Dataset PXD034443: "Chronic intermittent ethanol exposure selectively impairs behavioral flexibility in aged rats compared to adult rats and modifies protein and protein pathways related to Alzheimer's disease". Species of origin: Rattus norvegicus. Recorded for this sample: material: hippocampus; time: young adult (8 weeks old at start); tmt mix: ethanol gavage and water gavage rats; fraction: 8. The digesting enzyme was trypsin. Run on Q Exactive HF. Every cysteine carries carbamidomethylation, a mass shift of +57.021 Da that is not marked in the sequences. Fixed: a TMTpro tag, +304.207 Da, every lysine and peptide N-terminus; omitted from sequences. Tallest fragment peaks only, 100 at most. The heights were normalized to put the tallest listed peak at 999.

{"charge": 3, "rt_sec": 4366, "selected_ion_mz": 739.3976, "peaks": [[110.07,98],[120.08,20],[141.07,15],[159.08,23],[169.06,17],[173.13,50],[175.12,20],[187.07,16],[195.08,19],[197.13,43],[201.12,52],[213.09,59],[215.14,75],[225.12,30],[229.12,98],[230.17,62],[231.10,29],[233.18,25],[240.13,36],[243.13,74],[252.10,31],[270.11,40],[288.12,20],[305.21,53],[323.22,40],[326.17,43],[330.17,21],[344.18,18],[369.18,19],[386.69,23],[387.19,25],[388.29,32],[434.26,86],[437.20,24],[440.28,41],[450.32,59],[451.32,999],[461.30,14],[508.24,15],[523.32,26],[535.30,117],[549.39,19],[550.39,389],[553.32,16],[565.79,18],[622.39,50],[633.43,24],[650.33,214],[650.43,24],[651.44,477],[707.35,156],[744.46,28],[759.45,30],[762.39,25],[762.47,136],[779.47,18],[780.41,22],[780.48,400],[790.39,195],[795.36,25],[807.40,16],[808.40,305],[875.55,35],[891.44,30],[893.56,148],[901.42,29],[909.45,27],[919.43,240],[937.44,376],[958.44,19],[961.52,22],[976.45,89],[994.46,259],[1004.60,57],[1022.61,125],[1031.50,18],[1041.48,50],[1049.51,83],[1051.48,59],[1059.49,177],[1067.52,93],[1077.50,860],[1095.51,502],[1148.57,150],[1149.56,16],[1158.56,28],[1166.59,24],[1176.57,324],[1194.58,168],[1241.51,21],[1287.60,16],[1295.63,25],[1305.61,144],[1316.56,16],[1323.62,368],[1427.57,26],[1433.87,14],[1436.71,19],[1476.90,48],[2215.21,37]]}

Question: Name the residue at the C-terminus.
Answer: Residue: lysine (K).

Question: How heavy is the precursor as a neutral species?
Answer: 2215.171 Da = 3 × (m/z − 1.00728).

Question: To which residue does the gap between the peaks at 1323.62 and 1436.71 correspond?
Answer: The gap amounts to 113.09; the matching residue is leucine or isoleucine (L/I) at residue mass 113.08.

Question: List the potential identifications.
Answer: ETDGTEGTVEIETVK [firm, 99%]

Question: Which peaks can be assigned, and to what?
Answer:
141.07: internal GT-H2O
159.08: internal GT
169.06: internal EG-H2O
173.13: internal TV-CO
187.07: internal EG
201.12: internal TV
213.09: internal TE-H2O
215.14: internal EI-CO
225.12: internal EI-H2O
229.12: internal VE
231.10: internal TE
243.13: internal EI
270.11: internal GTE-H2O
288.12: internal GTE
305.21: intact tag
326.17: internal IET-H2O
330.17: internal TVE
344.18: internal IET
387.19: internal EGTV
434.26: b1
451.32: y1
535.30: b2
550.39: y2
633.43: y3-H2O
650.33: b3
651.44: y3
707.35: b4
762.47: y4-H2O
780.41: a5
780.48: y4
790.39: b5-H2O
808.40: b5
875.55: y5-H2O
893.56: y5
909.45: a6
919.43: b6-H2O
937.44: b6
976.45: b7-H2O
994.46: b7
1004.60: y6-H2O
1022.61: y6
1067.52: a8
1077.50: b8-H2O
1095.51: b8
1166.59: a9
1176.57: b9-H2O
1194.58: b9
1295.63: a10
1305.61: b10-H2O
1323.62: b10
1436.71: b11